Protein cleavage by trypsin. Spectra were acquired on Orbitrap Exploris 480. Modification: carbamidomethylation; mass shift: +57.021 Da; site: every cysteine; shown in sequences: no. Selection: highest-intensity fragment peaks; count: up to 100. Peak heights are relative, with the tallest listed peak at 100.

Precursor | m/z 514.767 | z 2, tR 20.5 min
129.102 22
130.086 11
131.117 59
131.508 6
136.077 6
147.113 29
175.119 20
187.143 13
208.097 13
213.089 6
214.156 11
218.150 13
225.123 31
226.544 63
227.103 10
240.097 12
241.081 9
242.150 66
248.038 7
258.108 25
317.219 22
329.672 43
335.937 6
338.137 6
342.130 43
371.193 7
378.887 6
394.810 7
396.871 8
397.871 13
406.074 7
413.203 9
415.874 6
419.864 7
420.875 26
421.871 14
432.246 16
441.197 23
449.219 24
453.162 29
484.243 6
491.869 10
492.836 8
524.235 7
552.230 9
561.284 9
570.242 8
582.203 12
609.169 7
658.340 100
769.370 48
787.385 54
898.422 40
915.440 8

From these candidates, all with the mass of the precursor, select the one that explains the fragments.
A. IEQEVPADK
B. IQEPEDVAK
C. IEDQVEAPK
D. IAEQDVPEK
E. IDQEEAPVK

Answer: B
Count the b and y ions that match: 5 for A, 11 for B, 2 for C, 2 for D and 2 for E.

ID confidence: confident, 99%
Fragment assignments: y6 (658.34), b2 (242.15), y7 (787.39), y7-H2O (769.37), y6 2+ (329.67), internal-PED (342.13), y8-NH3 (898.42), b2-NH3 (225.12), y1 (147.11), internal-QE (258.11), y8-H2O 2+ (449.22), internal-PEDV (441.20), y1-H2O (129.10), y3 (317.22), y4 (432.25), y2 (218.15), internal-QE-H2O (240.10), a2 (214.16), y1-NH3 (130.09), internal-EP (227.10), y5 (561.28), y8 (915.44), b3 (371.19)